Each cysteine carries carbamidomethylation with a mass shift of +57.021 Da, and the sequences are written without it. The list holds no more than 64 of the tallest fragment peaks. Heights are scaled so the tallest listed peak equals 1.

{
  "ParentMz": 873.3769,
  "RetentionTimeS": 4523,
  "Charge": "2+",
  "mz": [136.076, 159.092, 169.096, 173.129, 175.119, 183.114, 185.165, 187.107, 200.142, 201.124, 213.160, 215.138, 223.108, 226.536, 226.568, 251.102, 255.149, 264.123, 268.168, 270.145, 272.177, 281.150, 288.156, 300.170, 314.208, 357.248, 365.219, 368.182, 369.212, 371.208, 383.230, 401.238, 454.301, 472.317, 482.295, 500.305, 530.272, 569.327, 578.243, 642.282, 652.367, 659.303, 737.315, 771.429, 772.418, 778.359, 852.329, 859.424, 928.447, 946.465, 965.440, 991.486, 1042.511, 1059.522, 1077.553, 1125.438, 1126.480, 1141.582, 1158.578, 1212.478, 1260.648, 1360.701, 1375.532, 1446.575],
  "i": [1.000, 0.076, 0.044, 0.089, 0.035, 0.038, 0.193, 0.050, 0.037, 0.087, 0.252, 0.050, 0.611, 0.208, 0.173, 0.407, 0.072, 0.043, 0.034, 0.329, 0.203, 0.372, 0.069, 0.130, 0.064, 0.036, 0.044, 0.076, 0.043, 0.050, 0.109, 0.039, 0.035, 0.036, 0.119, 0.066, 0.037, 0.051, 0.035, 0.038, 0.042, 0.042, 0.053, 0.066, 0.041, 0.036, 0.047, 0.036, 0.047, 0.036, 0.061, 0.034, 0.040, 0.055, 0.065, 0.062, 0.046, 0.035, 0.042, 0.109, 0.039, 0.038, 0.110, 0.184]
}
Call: WLAYSCLDCELCR - confident
Theoretical neutral mass: 1744.7371 Da
Precursor mass error: +1.2 ppm
Order taken from the database: W1-L2, C6-L7, C9-C12
Peak identities:
  136.076 imm. Y
  159.092 imm. W
  175.119 y1
  272.177 a2
  300.170 b2
  371.208 b3
  737.315 y5
  852.329 y6
  1125.438 y8
  1212.478 y9
  1375.532 y10
  1446.575 y11
Probable second peptide in the scan: VLTSVSTTSNSVTVSYV (2+, m/z 872.45): b2 213.160, y2 281.150, b3 314.208, y3 368.182, b4 401.238, b5 500.305

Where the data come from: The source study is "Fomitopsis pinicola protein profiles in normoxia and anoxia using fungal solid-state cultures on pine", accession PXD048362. The sample is from Fomitopsis pinicola. Cleaved with trypsin. Instrument: Orbitrap Exploris 480.